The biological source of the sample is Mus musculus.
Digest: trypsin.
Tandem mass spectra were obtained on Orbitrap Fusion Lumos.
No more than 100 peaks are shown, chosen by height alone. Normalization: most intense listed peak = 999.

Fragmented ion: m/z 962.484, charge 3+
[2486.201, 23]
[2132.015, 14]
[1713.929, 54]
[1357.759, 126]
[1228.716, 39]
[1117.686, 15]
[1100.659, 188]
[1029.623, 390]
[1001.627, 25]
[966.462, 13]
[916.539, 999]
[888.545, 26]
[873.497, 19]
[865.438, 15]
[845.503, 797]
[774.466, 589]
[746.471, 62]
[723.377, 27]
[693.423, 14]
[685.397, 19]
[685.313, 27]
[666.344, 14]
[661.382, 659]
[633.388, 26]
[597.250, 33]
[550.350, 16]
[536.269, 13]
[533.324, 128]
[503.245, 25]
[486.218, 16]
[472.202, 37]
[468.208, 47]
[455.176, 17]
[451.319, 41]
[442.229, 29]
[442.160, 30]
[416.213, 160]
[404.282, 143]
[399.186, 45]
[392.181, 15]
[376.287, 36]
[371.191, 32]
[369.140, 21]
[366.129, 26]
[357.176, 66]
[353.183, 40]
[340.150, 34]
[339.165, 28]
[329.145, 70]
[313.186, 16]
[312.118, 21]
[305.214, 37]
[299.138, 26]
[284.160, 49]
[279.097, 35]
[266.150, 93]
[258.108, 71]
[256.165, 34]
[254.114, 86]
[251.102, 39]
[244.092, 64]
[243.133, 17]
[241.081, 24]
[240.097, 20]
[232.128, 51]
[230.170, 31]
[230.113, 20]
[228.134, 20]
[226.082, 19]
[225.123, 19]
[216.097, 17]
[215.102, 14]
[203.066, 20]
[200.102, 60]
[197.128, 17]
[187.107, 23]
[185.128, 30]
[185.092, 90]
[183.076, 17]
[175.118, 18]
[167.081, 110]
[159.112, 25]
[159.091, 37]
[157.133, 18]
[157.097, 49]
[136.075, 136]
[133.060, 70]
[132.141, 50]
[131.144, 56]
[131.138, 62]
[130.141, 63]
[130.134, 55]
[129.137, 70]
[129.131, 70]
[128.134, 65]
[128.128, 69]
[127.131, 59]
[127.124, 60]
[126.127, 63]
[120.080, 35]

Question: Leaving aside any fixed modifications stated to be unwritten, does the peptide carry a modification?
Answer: Yes, the peptide carries a TMTpro tag on the N-terminus.

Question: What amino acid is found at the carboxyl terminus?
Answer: N (asparagine).

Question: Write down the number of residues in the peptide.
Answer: Peptide length = 23 residues.

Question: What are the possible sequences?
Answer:
* (+304.21)-VEQIAAIAQELNELDYYDSPSVN: 99%

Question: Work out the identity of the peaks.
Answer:
tag reporter	126.127
tag reporter	127.124
tag reporter	127.131
tag reporter	128.128
tag reporter	128.134
tag reporter	129.131
tag reporter	129.137
tag reporter	130.134
tag reporter	130.141
tag reporter	131.138
tag reporter	131.144
tag reporter	132.141
Imm-Y	136.075
internal-SP-CO	157.097
internal-IA-CO	157.133
internal-SV-CO	159.112
internal-SP-H2O	167.081
internal-SP	185.092
internal-IA	185.128
internal-SV	187.107
internal-AQ	200.102
internal-DS	203.066
y2-NH3	215.102
internal-NE-CO	216.097
internal-EL-H2O	225.123
internal-NE-H2O	226.082
internal-LN	228.134
internal-EQ-CO	230.113
y2	232.128
internal-EQ-H2O	240.097
internal-EL	243.133
internal-NE	244.092
internal-DY-CO	251.102
internal-IAA	256.165
internal-EQ	258.108
internal-PSV-H2O	266.150
internal-DY	279.097
internal-PSV	284.160
tag ion	305.214
internal-QIA	313.186
internal-AQE	329.145
internal-ELN-H2O	339.165
internal-EQI-H2O	353.183
internal-ELN	357.176
internal-YDS	366.129
internal-EQI	371.191
a1	376.287
internal-LDY	392.181
y4-NH3	399.186
b1	404.282
y4	416.213
internal-DYY	442.160
internal-EQIA	442.229
internal-NELD	472.202
y5-NH3	486.218
y5	503.245
b2	533.324
a3	633.388
b3	661.382
a4	746.471
b4	774.466
b5	845.503
a6	888.545
b6	916.539
a7	1001.627
b7	1029.623
b8	1100.659
b9	1228.716
b10	1357.759
b13	1713.929

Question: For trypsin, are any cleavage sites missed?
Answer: No, none.

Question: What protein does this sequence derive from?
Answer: Alpha-actinin-1 (Actn1, Q7TPR4), residues 451 to 473.